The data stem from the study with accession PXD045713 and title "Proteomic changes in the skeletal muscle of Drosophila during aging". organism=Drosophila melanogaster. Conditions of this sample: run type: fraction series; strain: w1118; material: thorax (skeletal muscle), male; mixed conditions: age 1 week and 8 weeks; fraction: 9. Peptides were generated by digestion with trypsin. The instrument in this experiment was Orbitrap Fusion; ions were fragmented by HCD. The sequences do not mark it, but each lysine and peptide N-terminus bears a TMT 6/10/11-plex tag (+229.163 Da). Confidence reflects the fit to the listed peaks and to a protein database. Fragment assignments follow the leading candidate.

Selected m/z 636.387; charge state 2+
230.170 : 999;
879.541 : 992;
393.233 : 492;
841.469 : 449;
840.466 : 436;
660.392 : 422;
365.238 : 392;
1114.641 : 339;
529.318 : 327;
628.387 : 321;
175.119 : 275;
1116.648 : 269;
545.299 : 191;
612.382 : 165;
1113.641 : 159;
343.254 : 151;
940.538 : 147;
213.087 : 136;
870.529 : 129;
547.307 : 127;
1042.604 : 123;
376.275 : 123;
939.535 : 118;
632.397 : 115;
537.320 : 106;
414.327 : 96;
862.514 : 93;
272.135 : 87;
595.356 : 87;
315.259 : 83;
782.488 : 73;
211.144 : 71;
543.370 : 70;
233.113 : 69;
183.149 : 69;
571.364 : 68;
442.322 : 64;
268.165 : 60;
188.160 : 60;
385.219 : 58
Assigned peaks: 175.119: y1, 230.170: intact tag, 268.165: int(PGL), 272.135: y2-NH3, 365.238: a1, 385.219: y3-NH3, 393.233: b1, 547.307: b3, 595.356: y5-NH3, 612.382: y5, 632.397: a4, 660.392: b4, 782.488: y7, 862.514: y8-NH3, 870.529: b6, 879.541: y8
Call: YPGLPILNR
Confidence: confident, 99%
Calculated mass: 1270.7600 Da; Share of listed intensity explained: 53%; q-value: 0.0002; Source protein: Probable cytochrome P450 6d4 (Cyp6d4, Q9VCW1); Precursor neutral mass: 1270.759 Da